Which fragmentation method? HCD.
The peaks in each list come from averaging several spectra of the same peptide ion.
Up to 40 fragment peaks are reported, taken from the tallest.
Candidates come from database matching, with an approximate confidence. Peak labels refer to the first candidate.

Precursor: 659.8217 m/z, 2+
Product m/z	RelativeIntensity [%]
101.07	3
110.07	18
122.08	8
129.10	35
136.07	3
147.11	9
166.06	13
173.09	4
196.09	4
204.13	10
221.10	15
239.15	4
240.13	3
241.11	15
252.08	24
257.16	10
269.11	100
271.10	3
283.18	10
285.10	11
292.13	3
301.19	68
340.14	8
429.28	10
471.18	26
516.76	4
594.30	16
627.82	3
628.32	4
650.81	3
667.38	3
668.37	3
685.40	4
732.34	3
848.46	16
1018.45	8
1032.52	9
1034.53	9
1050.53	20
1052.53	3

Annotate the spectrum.
269.11 -> b2+, 301.19 -> y3+, 129.10 -> y1-H2O+, 471.18 -> b3+, 1050.53 -> y8+, 110.07 -> H immonium, 594.30 -> y9++, 848.46 -> y7+, 241.11 -> a2+, 257.16 -> int(QK), 204.13 -> y2+, 429.28 -> y4+, 283.18 -> y3-H2O+, 147.11 -> y1+, 340.14 -> int(HW[Oxidation]), 1018.45 -> b7+, 685.40 -> y6+, 101.07 -> Q immonium, 668.37 -> y6-NH3+, 136.07 -> Y immonium, 292.13 -> int(YQ)

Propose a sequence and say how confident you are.
MHW[Oxidation]YQQKPGK 99%

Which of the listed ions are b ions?
b2, b3 and b7.

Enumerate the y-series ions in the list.
y1, y2, y3, y4, y6, y7, y8 and y9.